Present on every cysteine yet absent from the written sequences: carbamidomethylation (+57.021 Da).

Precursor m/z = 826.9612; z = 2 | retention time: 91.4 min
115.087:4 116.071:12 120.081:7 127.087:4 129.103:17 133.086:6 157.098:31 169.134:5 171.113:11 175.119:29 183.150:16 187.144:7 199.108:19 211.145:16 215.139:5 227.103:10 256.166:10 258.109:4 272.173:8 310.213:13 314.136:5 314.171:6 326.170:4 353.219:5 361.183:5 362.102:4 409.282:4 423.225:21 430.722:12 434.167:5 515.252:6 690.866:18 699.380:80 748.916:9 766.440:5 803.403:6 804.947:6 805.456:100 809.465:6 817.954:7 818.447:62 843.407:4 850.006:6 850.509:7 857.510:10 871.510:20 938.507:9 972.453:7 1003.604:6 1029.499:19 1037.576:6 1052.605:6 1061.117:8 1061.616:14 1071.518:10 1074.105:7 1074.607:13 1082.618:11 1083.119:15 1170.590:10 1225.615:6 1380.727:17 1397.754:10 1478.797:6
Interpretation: [Carbamyl]-LVPIVVEQTNRGER 40%
Neutral mass: 1651.908 Da
Identified fragments: 129.103 [a1]; 157.098 [b1]; 175.119 [y1]; 183.150 [int. PI-CO]; 211.145 [int. PI]; 256.166 [b2]; 258.109 [int. EQ]; 310.213 [int. VPI]; 353.219 [b3]; 361.183 [y3]; 409.282 [int. VPIV]; 430.722 [y7++]; 690.866 [y12-NH3++]; 699.380 [y12++]; 748.916 [y13++]; 817.954 [parent-H2O++]; 818.447 [parent-NH3++]; 843.407 [y7-NH3]; 972.453 [y8-NH3]; 1071.518 [y9-NH3]; 1170.590 [y10-NH3]; 1380.727 [y12-NH3]; 1397.754 [y12]; 1478.797 [b13]

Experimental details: Source species: Candidatus Nitrospira inopinata. Proteomics of the comammox bacterium Nitrospira inopinata grown on guanidine or ammonium as sole substrate. The design compares protein expression between the two substrate treatments, with replicate cultures. Proteolysis: trypsin. Instrument: Q Exactive HF; fragmentation: HCD.